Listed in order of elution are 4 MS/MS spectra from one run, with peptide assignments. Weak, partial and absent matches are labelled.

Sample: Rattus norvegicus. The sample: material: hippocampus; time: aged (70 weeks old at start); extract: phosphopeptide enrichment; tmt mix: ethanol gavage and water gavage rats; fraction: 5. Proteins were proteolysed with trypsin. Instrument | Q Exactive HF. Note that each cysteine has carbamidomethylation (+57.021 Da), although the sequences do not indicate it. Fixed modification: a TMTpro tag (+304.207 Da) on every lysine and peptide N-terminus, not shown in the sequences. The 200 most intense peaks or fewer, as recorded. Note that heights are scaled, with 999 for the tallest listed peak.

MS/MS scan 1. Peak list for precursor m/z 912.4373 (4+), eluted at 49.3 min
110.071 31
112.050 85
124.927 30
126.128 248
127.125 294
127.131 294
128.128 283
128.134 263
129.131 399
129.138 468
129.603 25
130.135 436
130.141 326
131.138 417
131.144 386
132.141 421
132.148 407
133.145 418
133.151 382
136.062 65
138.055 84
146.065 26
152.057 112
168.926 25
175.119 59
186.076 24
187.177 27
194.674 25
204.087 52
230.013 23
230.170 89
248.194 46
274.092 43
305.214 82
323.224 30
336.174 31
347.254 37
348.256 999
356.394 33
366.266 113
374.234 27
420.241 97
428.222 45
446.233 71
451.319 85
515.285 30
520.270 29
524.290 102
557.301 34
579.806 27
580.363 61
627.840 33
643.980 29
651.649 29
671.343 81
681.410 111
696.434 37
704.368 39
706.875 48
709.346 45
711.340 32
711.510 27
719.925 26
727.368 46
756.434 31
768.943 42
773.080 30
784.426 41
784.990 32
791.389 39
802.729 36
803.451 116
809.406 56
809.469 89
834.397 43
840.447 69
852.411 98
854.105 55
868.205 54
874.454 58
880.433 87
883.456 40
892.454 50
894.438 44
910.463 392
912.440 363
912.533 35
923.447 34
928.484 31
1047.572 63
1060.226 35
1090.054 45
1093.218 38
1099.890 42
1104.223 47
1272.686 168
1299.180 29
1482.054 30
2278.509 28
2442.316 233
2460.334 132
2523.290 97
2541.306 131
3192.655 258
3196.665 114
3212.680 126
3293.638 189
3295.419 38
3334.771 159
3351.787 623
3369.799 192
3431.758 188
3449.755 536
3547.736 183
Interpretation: DHNLGS(ph)PPKS(ph)PTHAS(ph)PQHTQTEK, probability 0.98
Ion assignments:
m/z 110.07: imm(H)
m/z 126.13: reporter ion
m/z 127.13: reporter ion
m/z 127.13: reporter ion
m/z 128.13: reporter ion
m/z 128.13: reporter ion
m/z 129.13: reporter ion
m/z 129.14: reporter ion
m/z 130.14: reporter ion
m/z 130.14: reporter ion
m/z 131.14: reporter ion
m/z 131.14: reporter ion
m/z 132.14: reporter ion
m/z 132.15: reporter ion
m/z 133.15: reporter ion
m/z 133.15: reporter ion
m/z 305.21: intact tag
m/z 336.17: b3 2+
m/z 420.24: b1
m/z 451.32: y1
m/z 515.29: y6-H2O 2+
m/z 524.29: y6 2+
m/z 557.30: b2
m/z 579.81: y7-NH3 2+
m/z 580.36: y2
m/z 627.84: y8-H2O 2+
m/z 671.34: b3
m/z 681.41: y3
m/z 706.88: y10-H3PO4 2+
m/z 711.34: y9-H2O 2+
m/z 756.43: a4
m/z 768.94: b9-H3PO4 2+
m/z 784.43: b4
m/z 809.47: y4
m/z 874.45: y13-H3PO4 2+
m/z 880.43: y17 3+
m/z 910.46: b6-H3PO4
m/z 912.44: prec 4+
m/z 923.45: y13 2+
m/z 1047.57: y6
m/z 1272.69: y8
m/z 2541.31: y17-H3PO4

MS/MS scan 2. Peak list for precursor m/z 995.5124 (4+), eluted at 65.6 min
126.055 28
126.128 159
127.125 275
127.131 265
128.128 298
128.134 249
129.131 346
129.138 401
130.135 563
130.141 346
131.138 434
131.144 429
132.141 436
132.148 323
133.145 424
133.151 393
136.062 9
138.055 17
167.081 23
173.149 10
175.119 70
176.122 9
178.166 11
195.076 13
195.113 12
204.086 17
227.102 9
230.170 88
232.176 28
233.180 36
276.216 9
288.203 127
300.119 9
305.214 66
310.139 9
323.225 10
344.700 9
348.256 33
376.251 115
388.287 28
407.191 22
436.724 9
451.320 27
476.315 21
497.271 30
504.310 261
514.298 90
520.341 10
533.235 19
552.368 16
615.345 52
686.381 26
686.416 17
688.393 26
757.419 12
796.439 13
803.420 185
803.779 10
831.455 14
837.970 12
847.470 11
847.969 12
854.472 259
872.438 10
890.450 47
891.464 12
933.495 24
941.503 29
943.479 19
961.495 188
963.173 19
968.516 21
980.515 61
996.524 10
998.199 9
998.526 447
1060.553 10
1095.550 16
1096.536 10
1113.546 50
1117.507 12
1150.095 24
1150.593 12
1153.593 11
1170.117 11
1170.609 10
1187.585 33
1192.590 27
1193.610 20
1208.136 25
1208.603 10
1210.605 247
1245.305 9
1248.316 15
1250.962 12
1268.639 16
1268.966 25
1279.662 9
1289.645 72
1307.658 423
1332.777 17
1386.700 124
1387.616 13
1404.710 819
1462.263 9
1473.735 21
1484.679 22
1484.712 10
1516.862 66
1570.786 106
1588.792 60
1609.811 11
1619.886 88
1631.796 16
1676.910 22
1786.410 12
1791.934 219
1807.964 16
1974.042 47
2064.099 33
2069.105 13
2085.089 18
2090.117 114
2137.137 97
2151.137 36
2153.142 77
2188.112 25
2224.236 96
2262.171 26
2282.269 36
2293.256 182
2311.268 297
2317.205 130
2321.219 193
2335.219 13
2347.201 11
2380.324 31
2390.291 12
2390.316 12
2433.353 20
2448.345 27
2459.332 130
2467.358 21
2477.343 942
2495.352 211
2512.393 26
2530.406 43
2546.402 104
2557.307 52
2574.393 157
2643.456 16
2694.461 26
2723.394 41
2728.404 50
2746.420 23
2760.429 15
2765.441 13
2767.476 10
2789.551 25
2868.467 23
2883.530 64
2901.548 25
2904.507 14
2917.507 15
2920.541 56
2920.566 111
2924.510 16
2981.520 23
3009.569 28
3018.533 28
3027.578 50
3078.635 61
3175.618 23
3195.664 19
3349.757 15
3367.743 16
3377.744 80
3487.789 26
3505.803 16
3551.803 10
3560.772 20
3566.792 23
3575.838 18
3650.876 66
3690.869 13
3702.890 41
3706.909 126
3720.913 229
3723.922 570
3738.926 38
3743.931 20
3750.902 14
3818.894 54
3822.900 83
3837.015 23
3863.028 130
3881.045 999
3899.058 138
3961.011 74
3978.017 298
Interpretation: AQPSDSAPEKGN(deam)KS(ph)PSPPPDGSPAATPEIR, probability 0.90
Ion assignments:
m/z 126.13: reporter ion
m/z 127.13: reporter ion
m/z 127.13: reporter ion
m/z 128.13: reporter ion
m/z 128.13: reporter ion
m/z 129.13: reporter ion
m/z 129.14: reporter ion
m/z 130.14: reporter ion
m/z 130.14: reporter ion
m/z 131.14: reporter ion
m/z 131.14: reporter ion
m/z 132.14: reporter ion
m/z 132.15: reporter ion
m/z 133.15: reporter ion
m/z 133.15: reporter ion
m/z 175.12: y1
m/z 176.12: y1 iso1
m/z 195.11: internal PP
m/z 227.10: internal PE
m/z 288.20: y2
m/z 300.12: internal PSD
m/z 305.21: intact tag
m/z 310.14: internal PPD
m/z 348.26: a1
m/z 376.25: b1
m/z 407.19: internal PPPD
m/z 476.32: a2
m/z 497.27: y4-NH3
m/z 504.31: b2
m/z 514.30: y4
m/z 615.35: y5
m/z 686.38: y6
m/z 688.39: b4
m/z 757.42: y7
m/z 803.42: b5
m/z 831.46: internal PEKGN(deam)
m/z 854.47: y8
m/z 872.44: b6-H2O
m/z 890.45: b6
m/z 891.46: b17 3+
m/z 933.50: a7
m/z 941.50: y9
m/z 943.48: b7-H2O
m/z 961.50: b7
m/z 980.52: y10-H2O
m/z 998.53: y10
m/z 1095.55: y11-H2O
m/z 1113.55: y11
m/z 1187.59: b9
m/z 1192.59: y12-H2O
m/z 1210.61: y12
m/z 1289.65: y13-H2O
m/z 1307.66: y13
m/z 1386.70: y14-H2O
m/z 1404.71: y14
m/z 1473.74: y15-H2O
m/z 1570.79: y16-H2O
m/z 1588.79: y16
m/z 1619.89: b10
m/z 1676.91: b11
m/z 1791.93: b12
m/z 2090.12: y18-H3PO4
m/z 2188.11: y18
m/z 2224.24: b13
m/z 2262.17: y20-H3PO4
m/z 2293.26: b14-H3PO4
m/z 2390.32: b15-H3PO4
m/z 2477.34: b16-H3PO4
m/z 2557.31: b16-H2O
m/z 2574.39: b17-H3PO4
m/z 2694.46: y21-H3PO4
m/z 2883.53: b20-H3PO4
m/z 2920.57: y23-H3PO4
m/z 2981.52: b20
m/z 3018.53: y23
m/z 3027.58: b22-H3PO4
m/z 3078.64: y25-H3PO4
m/z 3195.66: b24-H3PO4
m/z 3367.74: b26-H3PO4
m/z 3377.74: y28-H3PO4
m/z 3505.80: y29-H3PO4
m/z 3706.91: b29-H3PO4

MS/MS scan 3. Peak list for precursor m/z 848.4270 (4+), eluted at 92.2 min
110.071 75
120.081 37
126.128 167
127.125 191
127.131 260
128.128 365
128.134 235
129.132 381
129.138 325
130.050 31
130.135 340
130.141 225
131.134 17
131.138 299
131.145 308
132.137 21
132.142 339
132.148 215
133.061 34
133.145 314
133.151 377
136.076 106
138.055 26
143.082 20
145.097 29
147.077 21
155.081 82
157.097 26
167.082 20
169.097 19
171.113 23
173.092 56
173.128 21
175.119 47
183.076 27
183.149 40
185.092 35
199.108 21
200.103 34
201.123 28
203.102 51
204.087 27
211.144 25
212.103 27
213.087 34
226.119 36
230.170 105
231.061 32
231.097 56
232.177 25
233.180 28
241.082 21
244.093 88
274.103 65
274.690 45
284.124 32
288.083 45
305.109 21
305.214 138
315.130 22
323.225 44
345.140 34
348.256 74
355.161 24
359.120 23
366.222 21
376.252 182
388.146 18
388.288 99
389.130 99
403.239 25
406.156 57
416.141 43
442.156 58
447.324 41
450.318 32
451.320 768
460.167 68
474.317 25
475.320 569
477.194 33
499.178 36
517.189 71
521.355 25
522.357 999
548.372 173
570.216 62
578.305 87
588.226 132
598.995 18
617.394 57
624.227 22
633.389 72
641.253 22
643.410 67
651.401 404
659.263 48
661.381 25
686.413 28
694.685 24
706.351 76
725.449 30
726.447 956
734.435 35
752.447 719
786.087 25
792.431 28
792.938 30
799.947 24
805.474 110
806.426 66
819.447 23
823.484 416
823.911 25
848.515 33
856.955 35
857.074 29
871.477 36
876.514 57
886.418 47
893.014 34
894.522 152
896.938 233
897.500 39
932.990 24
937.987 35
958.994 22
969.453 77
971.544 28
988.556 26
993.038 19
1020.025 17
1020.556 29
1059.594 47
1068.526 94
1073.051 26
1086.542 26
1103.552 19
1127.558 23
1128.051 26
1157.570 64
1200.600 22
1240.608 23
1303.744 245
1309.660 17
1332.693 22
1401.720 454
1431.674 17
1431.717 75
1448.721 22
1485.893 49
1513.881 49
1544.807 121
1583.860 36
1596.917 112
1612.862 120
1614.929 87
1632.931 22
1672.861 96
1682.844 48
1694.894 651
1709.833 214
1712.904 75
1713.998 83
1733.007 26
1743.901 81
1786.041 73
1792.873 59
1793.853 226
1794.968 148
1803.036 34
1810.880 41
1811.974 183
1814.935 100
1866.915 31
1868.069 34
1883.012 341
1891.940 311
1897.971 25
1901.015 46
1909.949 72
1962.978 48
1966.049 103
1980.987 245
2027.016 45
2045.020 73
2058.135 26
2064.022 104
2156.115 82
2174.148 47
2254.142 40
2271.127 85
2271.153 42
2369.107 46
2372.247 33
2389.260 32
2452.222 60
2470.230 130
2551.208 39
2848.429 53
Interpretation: AVPAT(ph)PPRT(ph)GSPLTVATGN(deam)DQAATEAK, probability 0.40; else AVPAT(ph)PPRTGS(ph)PLTVATGNDQAATEAK via the M+1 peak, probability 0.40
Ion assignments for the leading candidate:
m/z 126.13: reporter ion
m/z 127.13: reporter ion
m/z 127.13: reporter ion
m/z 128.13: reporter ion
m/z 128.13: reporter ion
m/z 129.13: reporter ion
m/z 129.14: reporter ion
m/z 130.14: reporter ion
m/z 130.14: reporter ion
m/z 131.13: reporter ion
m/z 131.14: reporter ion
m/z 131.15: reporter ion
m/z 132.14: reporter ion
m/z 132.14: reporter ion
m/z 132.15: reporter ion
m/z 133.15: reporter ion
m/z 133.15: reporter ion
m/z 143.08: internal AA
m/z 145.10: internal AT-CO
m/z 155.08: internal AT-H2O
m/z 157.10: internal SP-CO
m/z 167.08: internal SP-H2O
m/z 169.10: internal PA
m/z 171.11: internal VA
m/z 173.09: internal AT
m/z 173.13: internal TV-CO
m/z 183.15: internal PL-CO
m/z 185.09: internal SP
m/z 200.10: internal QA
m/z 201.12: internal TV
m/z 203.10: internal TE-CO
m/z 211.14: internal PL
m/z 213.09: internal TE-H2O
m/z 231.06: internal N(deam)D
m/z 231.10: internal TE
m/z 244.09: internal DQ
m/z 274.10: internal TGN(deam)
m/z 288.08: internal GN(deam)D
m/z 305.21: intact tag
m/z 315.13: internal DQA
m/z 345.14: internal ATGN(deam)
m/z 348.26: a1
m/z 359.12: internal N(deam)DQ
m/z 376.25: b1
m/z 389.13: internal TGN(deam)D
m/z 403.24: y5-H2O 2+
m/z 416.14: internal GN(deam)DQ
m/z 447.32: a2
m/z 451.32: y1
m/z 475.32: b2
m/z 522.36: y2
m/z 633.39: y3-H2O
m/z 643.41: b4
m/z 651.40: y3
m/z 726.45: b5-H3PO4
m/z 734.44: y4-H2O
m/z 752.45: y4
m/z 805.47: y5-H2O
m/z 823.48: y5
m/z 856.96: b14-H3PO4 2+
m/z 876.51: y6-H2O
m/z 894.52: y6
m/z 896.94: b14-H2O 2+
m/z 937.99: y16-NH3 2+
m/z 1309.66: y10
m/z 1401.72: b11-H3PO4
m/z 1709.83: b13
m/z 1712.90: b14-H3PO4
m/z 1792.87: b14-H2O
m/z 1793.85: b14-NH3
m/z 1810.88: b14
m/z 1811.97: b15-H3PO4
m/z 1883.01: b16-H3PO4
m/z 1891.94: b15-H2O
m/z 1909.95: b15
m/z 1962.98: b16-H2O
m/z 1980.99: b16
m/z 2064.02: b17-H2O
m/z 2156.12: b19-H3PO4
m/z 2271.13: b20-H3PO4
m/z 2369.11: b20
m/z 2372.25: y21-H3PO4
m/z 2452.22: y21-H2O
m/z 2470.23: y21

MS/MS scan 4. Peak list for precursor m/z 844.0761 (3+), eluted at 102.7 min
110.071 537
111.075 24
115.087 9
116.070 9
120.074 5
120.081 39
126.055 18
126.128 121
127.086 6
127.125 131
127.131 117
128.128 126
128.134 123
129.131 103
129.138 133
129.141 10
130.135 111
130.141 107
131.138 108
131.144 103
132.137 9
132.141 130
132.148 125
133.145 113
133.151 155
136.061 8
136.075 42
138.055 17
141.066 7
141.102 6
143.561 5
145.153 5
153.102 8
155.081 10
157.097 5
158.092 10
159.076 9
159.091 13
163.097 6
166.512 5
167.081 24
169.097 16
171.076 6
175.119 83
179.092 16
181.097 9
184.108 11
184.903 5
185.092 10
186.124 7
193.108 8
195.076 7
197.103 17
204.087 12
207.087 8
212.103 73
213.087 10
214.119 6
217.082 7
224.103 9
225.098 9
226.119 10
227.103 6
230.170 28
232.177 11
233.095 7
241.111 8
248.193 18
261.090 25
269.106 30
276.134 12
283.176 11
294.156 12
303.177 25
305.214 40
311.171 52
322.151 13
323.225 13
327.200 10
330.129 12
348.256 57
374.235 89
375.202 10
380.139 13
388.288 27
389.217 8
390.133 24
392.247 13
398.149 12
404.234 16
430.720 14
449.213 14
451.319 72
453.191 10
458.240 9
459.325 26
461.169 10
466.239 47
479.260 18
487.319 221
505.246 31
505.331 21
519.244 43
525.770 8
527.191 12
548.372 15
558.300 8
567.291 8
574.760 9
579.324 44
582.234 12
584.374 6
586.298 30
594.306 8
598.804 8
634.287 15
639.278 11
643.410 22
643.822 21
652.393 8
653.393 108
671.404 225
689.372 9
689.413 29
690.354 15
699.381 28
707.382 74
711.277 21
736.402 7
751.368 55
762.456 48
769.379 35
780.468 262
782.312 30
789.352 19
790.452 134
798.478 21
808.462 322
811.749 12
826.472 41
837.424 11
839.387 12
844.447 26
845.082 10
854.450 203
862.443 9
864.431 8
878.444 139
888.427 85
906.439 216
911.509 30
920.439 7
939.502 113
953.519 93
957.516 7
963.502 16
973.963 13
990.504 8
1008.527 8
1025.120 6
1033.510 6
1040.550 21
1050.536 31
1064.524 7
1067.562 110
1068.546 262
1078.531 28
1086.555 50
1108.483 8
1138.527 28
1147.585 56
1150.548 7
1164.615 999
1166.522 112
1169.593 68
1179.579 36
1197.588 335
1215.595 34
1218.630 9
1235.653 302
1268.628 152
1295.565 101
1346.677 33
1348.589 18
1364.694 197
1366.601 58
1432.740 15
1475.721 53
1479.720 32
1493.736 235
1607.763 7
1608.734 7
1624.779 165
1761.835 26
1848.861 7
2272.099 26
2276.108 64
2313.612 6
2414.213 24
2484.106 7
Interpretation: SLPS(ph)HMEEAPNVFQLYQR, probability 0.60; else S(ph)LPSHMEEAPNVFQLYQR, probability 0.40
Positional isomers that this scan does not fully resolve.
Ion assignments for the leading candidate:
m/z 110.07: imm(H)
m/z 111.08: imm(H) iso1
m/z 120.08: imm(F)
m/z 126.13: reporter ion
m/z 127.13: reporter ion
m/z 127.13: reporter ion
m/z 128.13: reporter ion
m/z 128.13: reporter ion
m/z 129.13: reporter ion
m/z 129.14: reporter ion
m/z 129.14: reporter ion
m/z 130.14: reporter ion
m/z 130.14: reporter ion
m/z 131.14: reporter ion
m/z 131.14: reporter ion
m/z 132.14: reporter ion
m/z 132.14: reporter ion
m/z 132.15: reporter ion
m/z 133.15: reporter ion
m/z 133.15: reporter ion
m/z 136.08: imm(Y)
m/z 141.10: internal AP-CO
m/z 158.09: y1-NH3
m/z 169.10: internal AP
m/z 175.12: y1
m/z 184.11: internal PN-CO
m/z 186.12: internal NV-CO
m/z 212.10: internal PN
m/z 214.12: internal NV
m/z 233.10: internal ME-CO
m/z 241.11: internal HM-CO
m/z 261.09: internal ME
m/z 269.11: internal HM
m/z 276.13: internal FQ
m/z 303.18: y2
m/z 305.21: intact tag
m/z 311.17: internal PNV
m/z 330.13: internal EEA
m/z 375.20: internal VFQ
m/z 380.14: internal HME-H2O
m/z 389.22: internal FQL
m/z 390.13: internal MEE
m/z 392.25: b1
m/z 398.15: internal HME
m/z 449.21: y3-NH3
m/z 458.24: internal PNVF
m/z 461.17: internal MEEA
m/z 466.24: y3
m/z 487.32: b2-H2O
m/z 505.33: b2
m/z 519.24: b6 2+
m/z 525.77: y8-NH3 2+
m/z 527.19: internal HMEE
m/z 574.76: b7-H2O 2+
m/z 579.32: y4
m/z 584.37: b3-H2O
m/z 586.30: internal PNVFQ
m/z 639.28: b8-H2O 2+
m/z 671.40: b4-H3PO4
m/z 690.35: y5-NH3
m/z 699.38: internal PNVFQL
m/z 707.38: y5
m/z 751.37: b4-H2O
m/z 769.38: b4
m/z 789.35: b11 2+
m/z 808.46: b5-H3PO4
m/z 837.42: y6-NH3
m/z 854.45: y6
m/z 878.44: a5
m/z 888.43: b5-H2O
m/z 906.44: b5
m/z 939.50: b6-H3PO4
m/z 953.52: y7
m/z 1050.54: y8-NH3
m/z 1067.56: y8
m/z 1068.55: b7-H3PO4
m/z 1138.53: a7
m/z 1147.59: y9-NH3
m/z 1164.62: y9
m/z 1166.52: b7
m/z 1197.59: b8-H3PO4
m/z 1218.63: y10-NH3
m/z 1235.65: y10
m/z 1268.63: b9-H3PO4
m/z 1295.57: b8
m/z 1346.68: y11-H2O
m/z 1348.59: b9-H2O
m/z 1364.69: y11
m/z 1366.60: b9
m/z 1475.72: y12-H2O
m/z 1479.72: b11-H3PO4
m/z 1493.74: y12
m/z 1607.76: y13-NH3
m/z 1624.78: y13
m/z 1761.84: y14